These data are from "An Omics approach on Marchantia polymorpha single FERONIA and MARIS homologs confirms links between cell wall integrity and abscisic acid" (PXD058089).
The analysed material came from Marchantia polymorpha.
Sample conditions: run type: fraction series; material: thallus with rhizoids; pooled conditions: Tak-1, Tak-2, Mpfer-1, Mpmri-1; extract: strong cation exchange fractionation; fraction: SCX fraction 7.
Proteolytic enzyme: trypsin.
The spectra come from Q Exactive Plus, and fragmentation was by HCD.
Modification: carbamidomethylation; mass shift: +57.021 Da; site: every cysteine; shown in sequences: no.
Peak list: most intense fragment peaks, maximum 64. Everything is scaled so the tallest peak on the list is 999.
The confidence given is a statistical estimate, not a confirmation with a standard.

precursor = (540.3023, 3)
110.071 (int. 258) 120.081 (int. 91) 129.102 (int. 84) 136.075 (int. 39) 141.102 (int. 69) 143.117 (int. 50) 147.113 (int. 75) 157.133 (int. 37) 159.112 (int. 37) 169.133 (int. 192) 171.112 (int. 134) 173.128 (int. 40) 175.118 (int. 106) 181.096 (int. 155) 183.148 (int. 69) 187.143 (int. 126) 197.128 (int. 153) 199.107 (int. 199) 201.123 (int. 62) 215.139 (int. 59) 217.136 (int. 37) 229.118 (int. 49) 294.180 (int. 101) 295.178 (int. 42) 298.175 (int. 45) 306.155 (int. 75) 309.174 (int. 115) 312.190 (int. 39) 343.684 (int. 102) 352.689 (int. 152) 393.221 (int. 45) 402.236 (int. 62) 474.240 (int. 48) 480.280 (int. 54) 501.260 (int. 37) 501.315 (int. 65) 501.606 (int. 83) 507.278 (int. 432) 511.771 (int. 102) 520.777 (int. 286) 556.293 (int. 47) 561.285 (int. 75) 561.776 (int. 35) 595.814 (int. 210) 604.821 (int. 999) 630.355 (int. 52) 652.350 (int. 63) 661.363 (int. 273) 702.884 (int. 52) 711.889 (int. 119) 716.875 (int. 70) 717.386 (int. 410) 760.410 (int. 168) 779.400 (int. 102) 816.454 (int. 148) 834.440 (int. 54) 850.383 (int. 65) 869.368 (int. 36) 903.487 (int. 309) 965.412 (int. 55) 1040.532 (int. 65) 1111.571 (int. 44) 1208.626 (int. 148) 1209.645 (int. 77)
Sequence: VPTIPAHSVSEVVQR 0.99
Modifications: none
Elemental formula: C71H119N21O22
Monoisotopic mass: 1617.8839 Da
Matched intensity: 75%
Backbone bonds with an ion: 12 of 14
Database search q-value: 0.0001
Residues whose order the peaks leave open: V12-Q14
Annotation: {"110.071": "Imm-H", "169.133": "a2", "171.112": "internal PT-CO", "175.118": "y1", "181.096": "internal PT-H2O", "187.143": "internal TI-CO", "197.128": "b2", "199.107": "internal PT", "201.123": "internal EV-CO", "215.139": "internal TI", "229.118": "internal EV", "294.180": "internal PTI-H2O", "298.175": "b3", "306.155": "internal PAH", "312.190": "internal PTI", "393.221": "b8-H2O++", "480.280": "internal PTIPA", "501.315": "y4", "507.278": "y14+++", "511.771": "y9-H2O++", "520.777": "y9++", "556.293": "y10++", "595.814": "y11-H2O++", "604.821": "y11++", "630.355": "y5", "652.350": "y12-H2O++", "661.363": "y12++", "702.884": "y13-H2O++", "711.889": "y13++", "717.386": "y6", "760.410": "y14++", "816.454": "y7", "903.487": "y8", "1111.571": "y10", "1208.626": "y11"}